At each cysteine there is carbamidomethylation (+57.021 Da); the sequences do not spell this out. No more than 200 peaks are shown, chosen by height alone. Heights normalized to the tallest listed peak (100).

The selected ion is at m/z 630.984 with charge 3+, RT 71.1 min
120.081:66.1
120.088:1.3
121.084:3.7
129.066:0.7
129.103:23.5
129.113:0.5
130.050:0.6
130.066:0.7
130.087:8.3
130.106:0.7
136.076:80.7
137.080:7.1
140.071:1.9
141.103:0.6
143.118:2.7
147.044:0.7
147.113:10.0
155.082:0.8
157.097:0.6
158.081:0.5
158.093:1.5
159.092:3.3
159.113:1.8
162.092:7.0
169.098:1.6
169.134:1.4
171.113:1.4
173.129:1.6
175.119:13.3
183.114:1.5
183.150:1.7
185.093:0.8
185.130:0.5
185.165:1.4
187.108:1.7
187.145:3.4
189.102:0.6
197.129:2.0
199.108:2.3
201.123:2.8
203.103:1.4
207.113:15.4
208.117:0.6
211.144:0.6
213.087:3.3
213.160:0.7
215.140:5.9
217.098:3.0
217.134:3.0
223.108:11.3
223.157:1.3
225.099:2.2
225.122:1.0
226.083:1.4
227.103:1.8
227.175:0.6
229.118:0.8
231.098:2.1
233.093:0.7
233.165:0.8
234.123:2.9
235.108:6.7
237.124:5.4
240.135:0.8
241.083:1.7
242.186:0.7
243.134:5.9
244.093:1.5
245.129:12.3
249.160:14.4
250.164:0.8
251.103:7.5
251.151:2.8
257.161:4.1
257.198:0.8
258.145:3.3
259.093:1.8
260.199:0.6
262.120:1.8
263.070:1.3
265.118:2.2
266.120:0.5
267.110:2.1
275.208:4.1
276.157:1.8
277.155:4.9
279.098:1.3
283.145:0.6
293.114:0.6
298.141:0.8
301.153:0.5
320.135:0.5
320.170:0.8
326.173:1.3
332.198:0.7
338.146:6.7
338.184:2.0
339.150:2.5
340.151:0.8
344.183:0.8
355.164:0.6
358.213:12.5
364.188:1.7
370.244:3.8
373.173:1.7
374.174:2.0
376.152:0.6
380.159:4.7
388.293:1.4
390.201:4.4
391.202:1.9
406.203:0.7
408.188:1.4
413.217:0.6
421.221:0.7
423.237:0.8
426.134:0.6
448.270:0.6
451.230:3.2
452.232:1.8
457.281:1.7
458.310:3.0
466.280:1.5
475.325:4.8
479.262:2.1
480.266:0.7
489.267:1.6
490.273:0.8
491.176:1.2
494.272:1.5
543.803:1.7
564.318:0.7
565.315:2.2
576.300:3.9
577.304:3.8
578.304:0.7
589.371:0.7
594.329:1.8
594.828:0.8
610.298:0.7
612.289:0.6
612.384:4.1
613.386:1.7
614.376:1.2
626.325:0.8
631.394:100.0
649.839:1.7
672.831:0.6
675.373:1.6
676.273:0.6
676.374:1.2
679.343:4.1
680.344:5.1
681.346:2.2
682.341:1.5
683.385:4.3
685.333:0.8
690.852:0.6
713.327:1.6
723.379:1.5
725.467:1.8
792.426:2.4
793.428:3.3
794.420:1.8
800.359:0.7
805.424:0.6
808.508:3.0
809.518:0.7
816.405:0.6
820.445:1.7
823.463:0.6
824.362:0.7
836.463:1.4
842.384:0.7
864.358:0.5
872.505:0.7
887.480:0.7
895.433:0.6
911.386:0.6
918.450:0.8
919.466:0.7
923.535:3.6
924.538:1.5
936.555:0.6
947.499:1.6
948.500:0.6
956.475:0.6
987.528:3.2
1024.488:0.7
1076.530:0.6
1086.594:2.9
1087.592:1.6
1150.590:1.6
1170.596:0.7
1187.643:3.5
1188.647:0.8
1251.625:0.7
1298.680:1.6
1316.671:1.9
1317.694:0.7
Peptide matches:
#1 FSYLETYDM[+15.9949]LHSLKK [secure, 99%]
Modifications: oxidation on M9
Calculated monoisotopic mass: 1889.9233 Da
Matched intensity: 52%
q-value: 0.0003
From protein: Pyruvate ferredoxin/flavodoxin oxidoreductase family protein (TDE_0665, Q73PY0)
Order not shown by the fragments: F1-S2, Y3-L4
Marked peaks: immonium F = 120.081, immonium F iso1 = 121.084, y1-H2O = 129.103, y1-NH3 = 130.087, immonium Y = 136.076, immonium Y iso1 = 137.080, y1 = 147.113, internal SL-CO = 173.129, internal SL-H2O = 183.114, internal SL = 201.123, internal ET-CO = 203.103, a2 = 207.113, a2 iso1 = 208.117, internal ET-H2O = 213.087, internal LE-CO = 215.140, b2-H2O = 217.098, internal SY-CO = 223.108, internal LH-CO = 223.157, internal HS = 225.099, internal LE-H2O = 225.122, internal ET = 231.098, internal SY-H2O = 233.093, b2 = 235.108, internal TY-CO = 237.124, internal LK = 242.186, internal LE = 243.134, internal YL-CO = 249.160, internal YL-CO iso1 = 250.164, internal SY = 251.103, internal LH = 251.151, y2-H2O = 257.198, internal DM[+15.9949] = 263.070, internal TY = 265.118, internal TY iso1 = 266.120, y2 = 275.208, internal YL = 277.155, internal YD = 279.098, internal LHS-H2O = 320.170, internal LET-H2O = 326.173, internal LHS = 338.184, internal LET = 344.183, internal SYL = 364.188, internal DM[+15.9949]L = 376.152, b3-H2O = 380.159, y3 = 388.293, internal YDM[+15.9949] = 426.134, internal HSLK = 466.280, y4 = 475.325, y8^2 = 494.272, y10-CH4SO^2 = 594.329, y10-CH4SO^2 iso1 = 594.828, y5 = 612.384, y5 iso1 = 613.386, y10^2 = 626.325, y11^2 = 690.852, y6 = 725.467, y7-CH4SO = 808.508, y7-CH4SO iso1 = 809.518, y7 = 872.505, y8-CH4SO = 923.535, y8-CH4SO iso1 = 924.538, y8 = 987.528, y9-CH4SO = 1086.594, y9-CH4SO iso1 = 1087.592, y9 = 1150.590, y10-CH4SO = 1187.643, y10-CH4SO iso1 = 1188.647

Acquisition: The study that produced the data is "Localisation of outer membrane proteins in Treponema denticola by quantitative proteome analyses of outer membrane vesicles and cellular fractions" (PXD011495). Organism(s): Treponema denticola ATCC 35405. Digestion of the proteins employed trypsin. Fragmentation: HCD; instrument: Q Exactive.